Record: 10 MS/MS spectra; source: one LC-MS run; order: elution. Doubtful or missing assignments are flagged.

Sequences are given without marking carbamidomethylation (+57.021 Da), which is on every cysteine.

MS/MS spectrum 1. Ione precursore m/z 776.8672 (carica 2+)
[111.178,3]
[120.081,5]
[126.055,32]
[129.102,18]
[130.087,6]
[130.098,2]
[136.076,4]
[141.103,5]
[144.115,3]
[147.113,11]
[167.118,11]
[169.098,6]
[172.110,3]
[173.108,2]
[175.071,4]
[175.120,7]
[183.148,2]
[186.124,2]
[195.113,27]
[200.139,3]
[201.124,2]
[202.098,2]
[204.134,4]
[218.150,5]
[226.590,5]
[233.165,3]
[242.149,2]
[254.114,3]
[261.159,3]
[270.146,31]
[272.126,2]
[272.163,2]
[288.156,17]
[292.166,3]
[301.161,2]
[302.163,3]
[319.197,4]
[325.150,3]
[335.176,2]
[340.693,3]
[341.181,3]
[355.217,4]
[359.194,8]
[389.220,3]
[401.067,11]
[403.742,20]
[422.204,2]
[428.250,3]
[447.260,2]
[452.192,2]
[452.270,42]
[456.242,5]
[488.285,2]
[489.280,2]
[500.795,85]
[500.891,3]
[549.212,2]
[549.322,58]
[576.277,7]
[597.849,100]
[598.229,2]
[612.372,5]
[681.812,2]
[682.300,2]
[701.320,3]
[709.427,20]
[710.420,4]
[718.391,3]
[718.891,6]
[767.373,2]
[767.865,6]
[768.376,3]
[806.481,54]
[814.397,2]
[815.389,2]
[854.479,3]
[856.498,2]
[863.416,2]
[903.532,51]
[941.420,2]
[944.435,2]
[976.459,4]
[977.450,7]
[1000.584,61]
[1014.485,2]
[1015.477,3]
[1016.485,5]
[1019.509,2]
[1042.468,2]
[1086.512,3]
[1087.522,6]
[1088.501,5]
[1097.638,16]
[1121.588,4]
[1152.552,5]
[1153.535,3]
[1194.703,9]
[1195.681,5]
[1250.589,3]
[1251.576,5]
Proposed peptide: unknown

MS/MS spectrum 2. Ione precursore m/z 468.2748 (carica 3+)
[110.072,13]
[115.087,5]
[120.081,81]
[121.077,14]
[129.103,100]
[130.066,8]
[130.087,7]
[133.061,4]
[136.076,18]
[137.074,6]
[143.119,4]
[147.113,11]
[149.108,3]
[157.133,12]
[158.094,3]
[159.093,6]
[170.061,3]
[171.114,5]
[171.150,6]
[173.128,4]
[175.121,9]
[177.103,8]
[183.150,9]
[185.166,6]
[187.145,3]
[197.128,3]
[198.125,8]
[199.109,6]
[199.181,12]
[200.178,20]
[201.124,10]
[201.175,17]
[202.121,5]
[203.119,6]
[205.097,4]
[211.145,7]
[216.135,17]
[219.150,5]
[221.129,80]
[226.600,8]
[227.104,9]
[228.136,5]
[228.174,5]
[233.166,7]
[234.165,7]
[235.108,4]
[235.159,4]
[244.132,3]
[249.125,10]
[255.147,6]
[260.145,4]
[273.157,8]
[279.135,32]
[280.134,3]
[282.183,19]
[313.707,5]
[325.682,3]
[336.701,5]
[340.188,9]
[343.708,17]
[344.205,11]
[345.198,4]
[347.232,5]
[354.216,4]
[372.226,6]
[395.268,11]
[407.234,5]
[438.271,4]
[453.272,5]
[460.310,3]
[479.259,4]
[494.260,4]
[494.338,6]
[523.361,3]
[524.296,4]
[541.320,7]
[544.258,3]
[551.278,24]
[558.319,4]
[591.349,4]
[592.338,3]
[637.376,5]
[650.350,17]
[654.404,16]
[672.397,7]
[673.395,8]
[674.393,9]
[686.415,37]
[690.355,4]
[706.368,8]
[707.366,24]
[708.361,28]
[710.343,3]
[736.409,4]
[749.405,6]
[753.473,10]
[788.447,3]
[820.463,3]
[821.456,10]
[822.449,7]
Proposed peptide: MKPLALVVGSKPY
Confidence in the match: fairly confident, 90%
Alternative assignments: none in contention
Explained peaks: immonium Y (136.08), b2 (260.15), y2 (279.14), y6^2 (325.68), y3 (407.23), y4 (494.26), b5-NH3 (524.30), b5 (541.32), y5 (551.28), b6-NH3 (637.38), y6 (650.35), b6 (654.40), y7 (749.41), b7 (753.47)

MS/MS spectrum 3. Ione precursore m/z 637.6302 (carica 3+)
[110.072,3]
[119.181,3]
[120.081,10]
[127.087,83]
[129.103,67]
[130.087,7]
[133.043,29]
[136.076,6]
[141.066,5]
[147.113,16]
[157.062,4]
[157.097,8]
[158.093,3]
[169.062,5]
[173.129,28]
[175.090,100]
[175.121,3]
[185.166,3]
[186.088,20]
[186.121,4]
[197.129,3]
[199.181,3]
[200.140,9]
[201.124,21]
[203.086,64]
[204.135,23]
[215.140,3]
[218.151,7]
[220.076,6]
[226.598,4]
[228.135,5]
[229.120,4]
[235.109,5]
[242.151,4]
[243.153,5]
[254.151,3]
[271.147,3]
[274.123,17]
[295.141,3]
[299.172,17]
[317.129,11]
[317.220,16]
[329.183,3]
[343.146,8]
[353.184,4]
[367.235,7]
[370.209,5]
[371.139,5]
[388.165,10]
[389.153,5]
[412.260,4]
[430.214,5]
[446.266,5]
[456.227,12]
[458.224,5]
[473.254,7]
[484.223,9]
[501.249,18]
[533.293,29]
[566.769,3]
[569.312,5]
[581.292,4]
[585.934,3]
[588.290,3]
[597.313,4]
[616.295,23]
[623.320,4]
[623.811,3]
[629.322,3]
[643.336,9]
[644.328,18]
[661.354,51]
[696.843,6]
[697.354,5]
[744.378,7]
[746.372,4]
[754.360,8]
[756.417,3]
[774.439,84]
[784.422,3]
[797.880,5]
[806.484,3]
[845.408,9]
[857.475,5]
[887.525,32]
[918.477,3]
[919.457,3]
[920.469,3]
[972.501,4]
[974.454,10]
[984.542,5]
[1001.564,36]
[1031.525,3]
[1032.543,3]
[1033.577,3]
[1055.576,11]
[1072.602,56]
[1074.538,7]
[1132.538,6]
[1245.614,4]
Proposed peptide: GVCSN(deam)FLCDLKPGDEAK
Confidence in the match: confident, 98%
Alternative assignments: none in contention
Explained peaks: immonium F (120.08), a2 (129.10), y1-NH3 (130.09), immonium C(cam) (133.04), y1 (147.11), b2 (157.10), y2-H2O (200.14), y2-NH3 (201.12), y2 (218.15), b3 (317.13), y3-H2O (329.18), y10^2 (566.77), y6 (616.30), y11^2 (623.32), y12^2 (696.84), y13^2 (754.36), y14^2 (797.88), y8 (857.48), y9 (972.50), y10 (1132.54), y11 (1245.61)

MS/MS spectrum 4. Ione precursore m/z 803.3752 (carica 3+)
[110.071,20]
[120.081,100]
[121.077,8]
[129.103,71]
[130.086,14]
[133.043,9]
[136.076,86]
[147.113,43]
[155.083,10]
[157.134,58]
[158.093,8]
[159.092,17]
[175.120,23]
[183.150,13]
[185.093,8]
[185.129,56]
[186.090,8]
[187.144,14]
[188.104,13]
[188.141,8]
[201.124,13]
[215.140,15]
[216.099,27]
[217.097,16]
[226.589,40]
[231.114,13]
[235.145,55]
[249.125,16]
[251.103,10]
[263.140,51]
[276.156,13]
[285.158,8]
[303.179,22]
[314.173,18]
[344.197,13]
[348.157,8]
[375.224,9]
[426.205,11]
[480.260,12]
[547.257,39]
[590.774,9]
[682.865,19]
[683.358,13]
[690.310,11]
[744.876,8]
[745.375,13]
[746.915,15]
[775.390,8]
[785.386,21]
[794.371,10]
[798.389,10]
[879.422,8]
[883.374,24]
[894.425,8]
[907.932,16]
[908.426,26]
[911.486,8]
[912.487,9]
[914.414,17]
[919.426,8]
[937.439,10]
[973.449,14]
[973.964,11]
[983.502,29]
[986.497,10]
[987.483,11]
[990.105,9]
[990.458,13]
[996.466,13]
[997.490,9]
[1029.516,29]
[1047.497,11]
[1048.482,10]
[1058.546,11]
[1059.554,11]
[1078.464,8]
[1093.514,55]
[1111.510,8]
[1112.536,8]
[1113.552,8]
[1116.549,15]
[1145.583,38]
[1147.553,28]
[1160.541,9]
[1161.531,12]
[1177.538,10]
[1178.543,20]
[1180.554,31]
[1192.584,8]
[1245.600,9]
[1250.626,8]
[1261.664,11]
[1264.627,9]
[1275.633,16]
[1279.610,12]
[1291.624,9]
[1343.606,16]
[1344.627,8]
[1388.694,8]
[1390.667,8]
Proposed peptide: LAEFMGYGFTKEEEEGNVVEK selected as M+2
Confidence in the match: confident, 98%
Alternative assignments: none in contention
Explained peaks: immonium F (120.08), y1-H2O (129.10), y1-NH3 (130.09), immonium Y (136.08), y1 (147.11), a2 (157.13), b2 (185.13), y2 (276.16), b3 (314.17), internal-AEF (348.16), y3 (375.22), y15^2 (879.42), y16^2 (907.93), y16^2 M+1 (908.43), y17^2 (973.45), y19^2 (1111.51), y10 (1161.53), b11 (1245.60), y12 (1390.67)

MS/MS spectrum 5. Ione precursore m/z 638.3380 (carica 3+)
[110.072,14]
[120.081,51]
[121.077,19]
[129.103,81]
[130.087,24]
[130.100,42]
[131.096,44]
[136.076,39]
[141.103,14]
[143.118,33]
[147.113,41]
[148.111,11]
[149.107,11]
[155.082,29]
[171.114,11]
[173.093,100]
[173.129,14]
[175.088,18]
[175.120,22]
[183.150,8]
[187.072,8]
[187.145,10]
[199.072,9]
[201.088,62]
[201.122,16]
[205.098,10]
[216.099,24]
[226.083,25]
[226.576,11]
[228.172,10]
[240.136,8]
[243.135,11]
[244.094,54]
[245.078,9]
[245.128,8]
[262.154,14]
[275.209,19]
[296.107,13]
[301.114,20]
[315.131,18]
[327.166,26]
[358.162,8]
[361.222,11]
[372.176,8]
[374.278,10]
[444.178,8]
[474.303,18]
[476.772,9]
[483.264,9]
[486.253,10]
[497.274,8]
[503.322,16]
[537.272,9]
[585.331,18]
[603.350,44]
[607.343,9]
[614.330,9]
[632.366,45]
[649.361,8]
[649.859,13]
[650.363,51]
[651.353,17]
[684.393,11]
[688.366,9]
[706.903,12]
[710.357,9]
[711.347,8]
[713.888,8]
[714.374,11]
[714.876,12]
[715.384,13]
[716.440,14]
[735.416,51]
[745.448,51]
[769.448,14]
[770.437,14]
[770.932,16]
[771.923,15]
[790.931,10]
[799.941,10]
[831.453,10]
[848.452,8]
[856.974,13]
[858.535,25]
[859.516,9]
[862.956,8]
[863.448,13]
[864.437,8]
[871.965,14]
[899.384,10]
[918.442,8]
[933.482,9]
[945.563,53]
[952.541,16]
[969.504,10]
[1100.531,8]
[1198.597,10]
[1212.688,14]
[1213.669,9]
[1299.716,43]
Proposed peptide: AENEGLSD(-h2o)GLSLIEEVKK
Confidence in the match: leaning, 80%
Alternative assignments: none in contention
Explained peaks: y1-H2O (129.10), y1-NH3 (130.09), y1 (147.11), a2 (173.09), b2 (201.09), y2 (275.21), internal-NEG (301.11), b3 (315.13), internal-EEV (358.16), internal-IEE (372.18), y3 (374.28), b4 (444.18), y4 (503.32), y5 (632.37), y12^2 (650.36), y13^2 (706.90), y14^2 (735.42), y6 (745.45), y15-H2O^2 (790.93), y15^2 (799.94), y16-NH3^2 (848.45), y7 (858.54), y8 (945.56), y11 (1212.69), y12 (1299.72)

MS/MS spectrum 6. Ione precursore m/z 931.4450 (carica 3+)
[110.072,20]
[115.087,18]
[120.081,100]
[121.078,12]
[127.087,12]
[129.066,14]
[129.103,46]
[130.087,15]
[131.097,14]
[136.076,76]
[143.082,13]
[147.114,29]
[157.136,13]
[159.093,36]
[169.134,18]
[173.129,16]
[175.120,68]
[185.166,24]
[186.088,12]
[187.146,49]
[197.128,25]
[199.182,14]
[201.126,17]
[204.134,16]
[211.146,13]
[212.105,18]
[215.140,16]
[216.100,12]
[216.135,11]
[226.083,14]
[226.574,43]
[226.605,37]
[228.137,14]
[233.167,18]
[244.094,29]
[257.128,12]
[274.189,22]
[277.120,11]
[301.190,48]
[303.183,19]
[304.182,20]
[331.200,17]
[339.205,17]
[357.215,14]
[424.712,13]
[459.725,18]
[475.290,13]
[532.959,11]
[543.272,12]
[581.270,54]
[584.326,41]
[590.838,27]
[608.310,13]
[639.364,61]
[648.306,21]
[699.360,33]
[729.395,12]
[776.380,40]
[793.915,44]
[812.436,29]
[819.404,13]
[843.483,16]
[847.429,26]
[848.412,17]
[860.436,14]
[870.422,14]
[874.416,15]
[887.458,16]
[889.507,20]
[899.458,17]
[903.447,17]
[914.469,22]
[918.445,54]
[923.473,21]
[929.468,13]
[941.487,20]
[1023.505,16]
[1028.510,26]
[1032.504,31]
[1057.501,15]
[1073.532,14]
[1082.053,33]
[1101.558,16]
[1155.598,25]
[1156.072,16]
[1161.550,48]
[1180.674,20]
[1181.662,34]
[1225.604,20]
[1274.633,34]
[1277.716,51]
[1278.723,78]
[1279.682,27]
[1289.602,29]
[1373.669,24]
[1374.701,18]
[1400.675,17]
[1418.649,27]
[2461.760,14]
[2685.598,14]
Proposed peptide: RNDYVQAANELVENM(ox)SELDFYVR selected as M+1
Confidence in the match: confident, 99%
Alternative assignments: none in contention
Explained peaks: immonium F (120.08), immonium Y (136.08), y1 (175.12), internal-AAN (257.13), y2 (274.19), b8^2 (459.73), b10^2 (581.27), y4 (584.33), b5 (648.31), y5 (699.36), b6 (776.38), y6 (812.44), b7 (847.43), b8 (918.45), y7-H2O (923.47), y7 (941.49), y8 (1028.51), b9 (1032.50), b10 (1161.55), y10-CH4SO (1225.60), b11 (1274.63), y10 (1289.60), b12 (1373.67), y11 (1418.65)

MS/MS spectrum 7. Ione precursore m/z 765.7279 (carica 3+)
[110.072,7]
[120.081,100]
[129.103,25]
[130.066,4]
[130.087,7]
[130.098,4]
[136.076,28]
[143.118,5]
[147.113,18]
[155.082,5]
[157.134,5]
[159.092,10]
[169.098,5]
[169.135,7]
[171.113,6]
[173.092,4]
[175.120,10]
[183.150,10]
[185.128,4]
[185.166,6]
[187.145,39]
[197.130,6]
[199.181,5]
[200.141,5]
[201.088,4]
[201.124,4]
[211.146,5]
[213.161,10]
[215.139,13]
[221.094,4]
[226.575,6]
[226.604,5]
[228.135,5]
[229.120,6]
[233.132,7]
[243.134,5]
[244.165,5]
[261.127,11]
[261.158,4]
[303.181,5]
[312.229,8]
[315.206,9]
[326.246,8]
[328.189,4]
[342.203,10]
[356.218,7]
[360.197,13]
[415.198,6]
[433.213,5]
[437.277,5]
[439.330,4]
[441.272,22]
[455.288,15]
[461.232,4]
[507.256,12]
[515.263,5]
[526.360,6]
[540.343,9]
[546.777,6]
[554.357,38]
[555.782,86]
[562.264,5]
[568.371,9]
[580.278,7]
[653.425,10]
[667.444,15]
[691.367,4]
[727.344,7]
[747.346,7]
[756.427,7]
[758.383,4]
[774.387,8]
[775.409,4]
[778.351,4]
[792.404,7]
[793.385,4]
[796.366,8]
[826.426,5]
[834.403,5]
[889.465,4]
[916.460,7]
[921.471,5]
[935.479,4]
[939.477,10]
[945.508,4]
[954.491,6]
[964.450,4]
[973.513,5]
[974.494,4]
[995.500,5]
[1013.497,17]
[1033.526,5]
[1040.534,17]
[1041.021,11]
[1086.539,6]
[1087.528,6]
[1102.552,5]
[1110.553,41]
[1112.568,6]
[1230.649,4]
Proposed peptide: M(ox)LVPYATFFVPPGTGGGGGGTPAK
Confidence in the match: fairly confident, 90%
Alternative assignments: none in contention
Explained peaks: immonium F (120.08), y1-H2O (129.10), y1-NH3 (130.09), immonium Y (136.08), y1 (147.11), internal-PG (155.08), internal-PA (169.10), internal-AT (173.09), internal-LV-CO (185.17), b2-CH4SO (197.13), y2-H2O (200.14), y2-NH3 (201.12), internal-LV (213.16), y5-H2O^2 (228.14), a2 (233.13), b2 (261.13), y3 (315.21), b3 (360.20), internal-PYAT (433.21), y13^2 (507.26), y14-H2O^2 (546.78), y14^2 (555.78), internal-PYATF (580.28), internal-PYATFF (727.34), y10 (758.38), b7-H2O (774.39), b7 (792.40), y12 (916.46), b8-H2O (921.47), b8 (939.48), y13-H2O (995.50), y13 (1013.50), b9 (1086.54), y14 (1110.55)

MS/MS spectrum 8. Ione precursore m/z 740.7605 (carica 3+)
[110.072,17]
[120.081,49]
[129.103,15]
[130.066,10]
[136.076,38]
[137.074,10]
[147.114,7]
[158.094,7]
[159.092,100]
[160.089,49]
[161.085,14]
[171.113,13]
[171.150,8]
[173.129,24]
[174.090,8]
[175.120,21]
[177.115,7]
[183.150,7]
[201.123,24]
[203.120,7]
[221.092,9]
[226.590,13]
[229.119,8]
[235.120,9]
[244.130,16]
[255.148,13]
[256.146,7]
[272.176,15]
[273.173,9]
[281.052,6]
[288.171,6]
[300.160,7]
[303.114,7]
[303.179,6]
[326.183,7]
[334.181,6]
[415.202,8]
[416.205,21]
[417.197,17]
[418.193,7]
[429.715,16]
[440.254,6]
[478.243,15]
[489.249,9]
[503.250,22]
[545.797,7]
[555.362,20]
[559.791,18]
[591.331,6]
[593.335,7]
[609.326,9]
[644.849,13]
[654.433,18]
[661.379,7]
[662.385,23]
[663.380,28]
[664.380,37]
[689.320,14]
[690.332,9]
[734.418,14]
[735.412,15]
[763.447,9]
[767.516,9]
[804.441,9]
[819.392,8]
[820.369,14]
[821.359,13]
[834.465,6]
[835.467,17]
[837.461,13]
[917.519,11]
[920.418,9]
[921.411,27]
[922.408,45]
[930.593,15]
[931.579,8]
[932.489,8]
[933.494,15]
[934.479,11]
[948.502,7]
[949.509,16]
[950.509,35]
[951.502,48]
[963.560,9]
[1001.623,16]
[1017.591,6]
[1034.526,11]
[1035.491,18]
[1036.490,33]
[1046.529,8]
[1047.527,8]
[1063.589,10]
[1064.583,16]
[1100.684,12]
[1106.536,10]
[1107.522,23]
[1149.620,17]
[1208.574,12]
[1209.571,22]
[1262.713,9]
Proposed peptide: VVQHEAGHFLVAYLVGILPR selected as M+2
Confidence in the match: confident, 99%
Alternative assignments: none in contention
Explained peaks: immonium H (110.07), immonium F (120.08), immonium Y (136.08), y1-NH3 (158.09), a2 (171.15), y1 (175.12), y2-NH3 (255.15), y2 (272.18), b8^2 (429.72), b9^2 (503.25), y5 (555.36), b10^2 (559.79), b11^2 (609.33), b12^2 (644.85), y6 (654.43), p-NH3^3 (734.42), y7 (767.52), b17^2 (917.52), y8 (930.59), y9 (1001.62), y10 (1100.68)

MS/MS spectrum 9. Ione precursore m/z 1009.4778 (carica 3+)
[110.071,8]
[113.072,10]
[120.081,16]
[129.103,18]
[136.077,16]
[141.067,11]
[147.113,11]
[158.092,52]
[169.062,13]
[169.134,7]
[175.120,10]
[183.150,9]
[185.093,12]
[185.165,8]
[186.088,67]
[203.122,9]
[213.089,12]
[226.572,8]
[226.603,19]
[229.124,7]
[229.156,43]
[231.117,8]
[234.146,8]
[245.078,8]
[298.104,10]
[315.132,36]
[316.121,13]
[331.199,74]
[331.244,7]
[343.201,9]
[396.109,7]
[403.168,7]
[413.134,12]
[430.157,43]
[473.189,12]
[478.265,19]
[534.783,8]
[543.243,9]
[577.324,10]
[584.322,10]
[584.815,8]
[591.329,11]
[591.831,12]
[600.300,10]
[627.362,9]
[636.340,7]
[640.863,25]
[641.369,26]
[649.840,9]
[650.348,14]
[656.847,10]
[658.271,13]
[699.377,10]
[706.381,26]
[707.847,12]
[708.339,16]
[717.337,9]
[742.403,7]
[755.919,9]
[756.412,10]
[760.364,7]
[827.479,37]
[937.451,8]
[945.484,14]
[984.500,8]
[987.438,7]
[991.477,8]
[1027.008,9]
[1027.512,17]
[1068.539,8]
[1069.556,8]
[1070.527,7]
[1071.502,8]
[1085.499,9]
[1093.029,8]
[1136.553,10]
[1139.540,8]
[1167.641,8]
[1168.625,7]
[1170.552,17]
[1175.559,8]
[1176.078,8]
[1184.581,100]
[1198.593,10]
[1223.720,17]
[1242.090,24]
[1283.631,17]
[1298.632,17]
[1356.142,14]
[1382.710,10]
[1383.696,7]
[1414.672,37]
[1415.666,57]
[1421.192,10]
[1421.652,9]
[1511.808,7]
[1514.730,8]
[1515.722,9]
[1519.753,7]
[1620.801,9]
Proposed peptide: NAEDLDPSMFEGVTHVICTTGTTAFPSK selected as M+1
Confidence in the match: confident, 99%
Alternative assignments: none in contention
Explained peaks: immonium H (110.07), immonium F (120.08), y1-H2O (129.10), y1 (147.11), a2 (158.09), b2-NH3 (169.06), internal-PS (185.09), b2 (186.09), internal-DP (213.09), y2 (234.15), internal-ED (245.08), b3-NH3 (298.10), b3 (315.13), y3 (331.20), b4-NH3 (413.13), b4 (430.16), internal-EDLD (473.19), y4 (478.27), b5 (543.24), y6 (650.35), b6 (658.27), y19^2 (1027.01), y19^2 M+1 (1027.51), y11 (1170.55), y22-H2O^2 (1175.56), y22-NH3^2 (1176.08), y22^2 (1184.58), y23^2 (1242.09), y12 (1283.63), y24^2 (1298.63), y25^2 (1356.14), y13 (1382.71), y14 (1519.75), y15 (1620.80)

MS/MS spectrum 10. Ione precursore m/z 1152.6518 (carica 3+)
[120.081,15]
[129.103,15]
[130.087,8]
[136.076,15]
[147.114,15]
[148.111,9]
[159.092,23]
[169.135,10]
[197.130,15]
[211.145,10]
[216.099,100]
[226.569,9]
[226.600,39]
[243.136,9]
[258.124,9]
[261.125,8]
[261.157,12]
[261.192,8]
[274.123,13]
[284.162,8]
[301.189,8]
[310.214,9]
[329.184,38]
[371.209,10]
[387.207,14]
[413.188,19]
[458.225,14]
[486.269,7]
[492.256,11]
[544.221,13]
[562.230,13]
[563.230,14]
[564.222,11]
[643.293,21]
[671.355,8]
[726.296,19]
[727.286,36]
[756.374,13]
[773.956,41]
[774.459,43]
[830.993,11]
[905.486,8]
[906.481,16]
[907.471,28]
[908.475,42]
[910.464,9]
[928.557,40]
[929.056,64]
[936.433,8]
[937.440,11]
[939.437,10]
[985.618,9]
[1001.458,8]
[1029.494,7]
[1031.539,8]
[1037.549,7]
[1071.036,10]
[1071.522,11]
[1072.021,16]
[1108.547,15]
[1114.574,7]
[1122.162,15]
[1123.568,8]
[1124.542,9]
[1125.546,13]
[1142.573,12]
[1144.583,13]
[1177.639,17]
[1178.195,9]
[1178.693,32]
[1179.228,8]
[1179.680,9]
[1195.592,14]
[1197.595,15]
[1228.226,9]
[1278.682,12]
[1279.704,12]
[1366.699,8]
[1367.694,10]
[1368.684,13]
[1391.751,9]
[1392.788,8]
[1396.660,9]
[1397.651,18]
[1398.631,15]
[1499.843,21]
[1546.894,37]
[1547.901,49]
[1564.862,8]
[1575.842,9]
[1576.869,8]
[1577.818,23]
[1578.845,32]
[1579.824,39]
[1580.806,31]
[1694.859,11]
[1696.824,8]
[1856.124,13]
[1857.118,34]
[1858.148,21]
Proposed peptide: TNIEPEWMVLCLLPVLPPELRPIIQ(deam)IEGGK
Confidence in the match: leaning, 80%
Alternative assignments: TNIEPEWMVLCLLPVLPPELRPIIQIEGGK selected as M+1 (doubtful, 5%)
Explained peaks (best match): y1-H2O (129.10), y1-NH3 (130.09), y1 (147.11), immonium W (159.09), b2 (216.10), y5-H2O^2 (243.14), y3 (261.16), a3 (301.19), internal-LPV (310.21), b3 (329.18), internal-LCL (387.21), internal-PEW (413.19), b4 (458.23), internal-PEWMV (643.29), y14^2 (774.46), y15^2 (830.99), y17^2 (929.06), b8 (1001.46), y20^2 (1122.16), y21^2 (1178.69), b10-H2O (1195.59), y22^2 (1228.23), y26^2 (1499.84), y14 (1547.90), b14 (1696.82), y17 (1857.12)

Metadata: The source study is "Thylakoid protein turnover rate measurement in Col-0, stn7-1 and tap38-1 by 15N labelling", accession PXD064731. The origin of the sample is Arabidopsis thaliana. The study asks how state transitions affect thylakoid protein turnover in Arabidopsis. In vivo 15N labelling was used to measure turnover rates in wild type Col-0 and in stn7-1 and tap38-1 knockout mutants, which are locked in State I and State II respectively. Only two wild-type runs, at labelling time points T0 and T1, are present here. Sample details: strain: Col-0; genotype: wild type; treatment: 15N metabolic labelling. Proteins were digested with trypsin. Fragmentation by HCD; spectra measured on Orbitrap Exploris 240.